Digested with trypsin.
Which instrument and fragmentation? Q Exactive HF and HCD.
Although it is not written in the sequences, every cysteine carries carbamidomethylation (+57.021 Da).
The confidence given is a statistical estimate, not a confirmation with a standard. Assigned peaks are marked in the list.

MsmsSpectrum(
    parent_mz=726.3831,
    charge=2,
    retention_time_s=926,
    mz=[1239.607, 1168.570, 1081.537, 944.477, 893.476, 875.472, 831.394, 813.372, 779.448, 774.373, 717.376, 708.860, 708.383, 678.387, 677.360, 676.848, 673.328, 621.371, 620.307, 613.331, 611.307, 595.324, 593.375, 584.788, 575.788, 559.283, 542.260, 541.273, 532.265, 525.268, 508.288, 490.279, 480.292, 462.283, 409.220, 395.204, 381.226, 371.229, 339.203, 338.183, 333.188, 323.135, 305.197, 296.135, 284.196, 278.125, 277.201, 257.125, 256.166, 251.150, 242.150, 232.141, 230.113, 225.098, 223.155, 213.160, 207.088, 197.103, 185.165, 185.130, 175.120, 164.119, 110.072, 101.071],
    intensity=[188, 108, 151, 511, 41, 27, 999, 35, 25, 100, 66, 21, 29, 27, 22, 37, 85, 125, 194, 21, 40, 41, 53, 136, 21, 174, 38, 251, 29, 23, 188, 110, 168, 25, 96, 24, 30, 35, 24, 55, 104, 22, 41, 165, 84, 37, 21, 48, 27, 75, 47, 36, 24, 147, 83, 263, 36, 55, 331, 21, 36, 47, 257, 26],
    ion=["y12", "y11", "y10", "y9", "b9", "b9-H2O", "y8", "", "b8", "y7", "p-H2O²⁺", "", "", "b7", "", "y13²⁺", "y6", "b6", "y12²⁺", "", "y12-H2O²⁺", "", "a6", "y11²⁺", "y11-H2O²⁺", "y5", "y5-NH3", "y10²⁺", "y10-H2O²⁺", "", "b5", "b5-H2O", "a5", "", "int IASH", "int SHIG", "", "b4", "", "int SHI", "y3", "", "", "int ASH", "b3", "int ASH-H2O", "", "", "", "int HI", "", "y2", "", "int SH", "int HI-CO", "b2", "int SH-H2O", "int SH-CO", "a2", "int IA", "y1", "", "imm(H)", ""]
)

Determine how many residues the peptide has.
Residues: 14.

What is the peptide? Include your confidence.
1) VIASHIGTNPETGR, firm

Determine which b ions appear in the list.
b2, b3, b4, b5, b6, b7, b8 and b9.

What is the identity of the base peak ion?
m/z 831.394 is due to y8, that is, the last 8 residues (GTNPETGR), charge 1+.